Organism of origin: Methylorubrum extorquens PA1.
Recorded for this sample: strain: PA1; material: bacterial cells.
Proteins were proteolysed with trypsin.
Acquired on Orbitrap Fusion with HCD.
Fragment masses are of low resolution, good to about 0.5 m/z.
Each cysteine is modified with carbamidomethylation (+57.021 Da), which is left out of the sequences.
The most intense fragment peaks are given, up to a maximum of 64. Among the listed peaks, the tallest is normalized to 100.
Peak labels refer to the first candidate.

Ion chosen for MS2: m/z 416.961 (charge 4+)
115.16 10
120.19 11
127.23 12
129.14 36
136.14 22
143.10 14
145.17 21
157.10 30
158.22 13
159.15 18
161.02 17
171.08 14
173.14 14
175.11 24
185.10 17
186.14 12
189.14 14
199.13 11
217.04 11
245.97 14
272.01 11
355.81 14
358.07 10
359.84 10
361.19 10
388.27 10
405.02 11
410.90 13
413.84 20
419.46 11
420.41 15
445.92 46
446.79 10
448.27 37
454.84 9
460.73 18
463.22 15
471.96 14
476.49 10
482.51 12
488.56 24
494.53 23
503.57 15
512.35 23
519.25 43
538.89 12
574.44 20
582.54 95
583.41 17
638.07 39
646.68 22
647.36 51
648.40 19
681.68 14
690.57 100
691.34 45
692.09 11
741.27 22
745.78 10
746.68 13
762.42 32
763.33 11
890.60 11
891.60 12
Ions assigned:
ion	m/z
y1 +R	175.11
y3 +GE	361.19
y4 +S	448.27
y5 +A	519.25
y6 +K	647.36
y7 +D	762.42
y8(2+) +K	445.92
y9(2+) +W	538.89
y10(2+) +S	582.54
y12(2+) +SE	690.57
b2 +IA	185.10
b7(2+)	388.27
b14(2+)	745.78
a2 or y1-H2O	157.10
W immonium	159.15
y6 iso1	648.40
y7 iso1	763.33
Best candidate: IATSESWKDKASGER, near certain
Modified residues: none; Chemical formula: C70H113N21O26; Calculated monoisotopic mass: 1663.8166 Da; Explained intensity: 43%; Bonds covered: 11 of 14; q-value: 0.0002; Measured neutral mass: 1663.815 Da